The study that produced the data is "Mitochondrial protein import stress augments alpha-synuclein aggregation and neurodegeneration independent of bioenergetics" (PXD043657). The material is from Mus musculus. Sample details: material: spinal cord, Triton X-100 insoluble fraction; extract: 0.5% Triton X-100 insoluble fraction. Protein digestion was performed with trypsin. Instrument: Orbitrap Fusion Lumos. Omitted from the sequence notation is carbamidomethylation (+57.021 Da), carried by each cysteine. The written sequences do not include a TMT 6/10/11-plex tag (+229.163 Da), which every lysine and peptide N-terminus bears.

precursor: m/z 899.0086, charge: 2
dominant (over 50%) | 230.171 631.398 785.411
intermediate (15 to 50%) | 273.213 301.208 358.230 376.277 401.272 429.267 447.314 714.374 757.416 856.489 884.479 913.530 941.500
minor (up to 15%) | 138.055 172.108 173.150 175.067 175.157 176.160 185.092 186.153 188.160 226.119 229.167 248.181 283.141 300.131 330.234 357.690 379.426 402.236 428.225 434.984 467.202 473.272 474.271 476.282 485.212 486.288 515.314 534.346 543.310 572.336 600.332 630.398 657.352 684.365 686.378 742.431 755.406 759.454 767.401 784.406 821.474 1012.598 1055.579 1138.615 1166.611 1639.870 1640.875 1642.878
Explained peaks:
internal-PS: 185.092
internal-PQ: 226.119
whole tag: 230.171
a1: 273.213
internal-GPQ: 283.141
b1: 301.208
a2: 330.234
b2: 358.230
y1: 376.277
a3: 401.272
b3: 429.267
y2: 447.314
b4: 486.288
a5: 515.314
y3: 534.346
b5: 543.310
a6: 572.336
b6: 600.332
y4: 631.398
b7: 657.352
a8: 686.378
b8: 714.374
y5-NH3: 742.431
a9: 757.416
y5: 759.454
b9-H2O: 767.401
b9: 785.411
a10: 856.489
b10: 884.479
y7: 913.530
b11: 941.500
y8: 1012.598
a13: 1138.615
b13: 1166.611
Proposed peptides:
1. AGAGGGGGAVGPQPSAK	0.99
Modifications: only the fixed ones; Molecular formula: C71[13C]8H131N21[15N]2O24; Backbone bonds with an ion: 16 of 16; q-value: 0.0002; Protein: Centromere protein V (Cenpv, Q9CXS4); Residues: 40-56; Taxon: Mus musculus; Measured neutral mass: 1796.003 Da